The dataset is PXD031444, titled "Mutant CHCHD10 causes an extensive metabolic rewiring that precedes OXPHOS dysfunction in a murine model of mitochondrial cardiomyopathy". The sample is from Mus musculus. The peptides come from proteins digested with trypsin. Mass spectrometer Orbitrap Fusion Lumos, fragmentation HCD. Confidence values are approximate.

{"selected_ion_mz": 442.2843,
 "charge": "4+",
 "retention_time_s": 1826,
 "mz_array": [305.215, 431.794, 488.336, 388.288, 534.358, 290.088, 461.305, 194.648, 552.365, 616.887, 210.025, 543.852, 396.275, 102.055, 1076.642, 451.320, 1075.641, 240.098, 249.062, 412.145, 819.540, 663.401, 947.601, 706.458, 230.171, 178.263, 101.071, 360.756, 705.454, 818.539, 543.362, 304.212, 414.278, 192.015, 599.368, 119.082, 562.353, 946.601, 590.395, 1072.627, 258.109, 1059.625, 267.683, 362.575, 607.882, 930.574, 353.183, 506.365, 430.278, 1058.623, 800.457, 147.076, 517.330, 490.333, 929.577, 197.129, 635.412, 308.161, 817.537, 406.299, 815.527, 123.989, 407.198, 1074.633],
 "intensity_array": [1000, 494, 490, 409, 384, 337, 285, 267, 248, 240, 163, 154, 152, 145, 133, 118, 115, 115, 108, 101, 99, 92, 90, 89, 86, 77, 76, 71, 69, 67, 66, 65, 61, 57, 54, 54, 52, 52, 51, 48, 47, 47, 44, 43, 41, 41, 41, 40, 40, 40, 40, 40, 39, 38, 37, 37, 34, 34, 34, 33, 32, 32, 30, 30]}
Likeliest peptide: TK[TMTpro]EQLAALRK[TMTpro]
Assignment confidence: 0.99
Modifications: a TMTpro tag on K2 and a TMTpro tag on K10 | Calculated mass: 1765.1071 Da | Mass error: +0.6 ppm | Bonds covered: 8 of 9 | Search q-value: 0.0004 | Protein: ATPase inhibitor, mitochondrial (Atp5if1, O35143) | Position in protein: 63-72
Marked peaks:
101.071	imm(Q)
102.055	imm(E)
267.683	b2^2
304.212	y2^2
305.215	whole tag
360.756	y3^2
396.275	y4^2
431.794	y5^2
451.320	y1
488.336	y6^2
506.365	a2
517.330	b2-NH3
534.358	b2
543.852	y7-NH3^2
552.365	y7^2
590.395	y2-NH3
607.882	y8-H2O^2
616.887	y8^2
635.412	a3
663.401	b3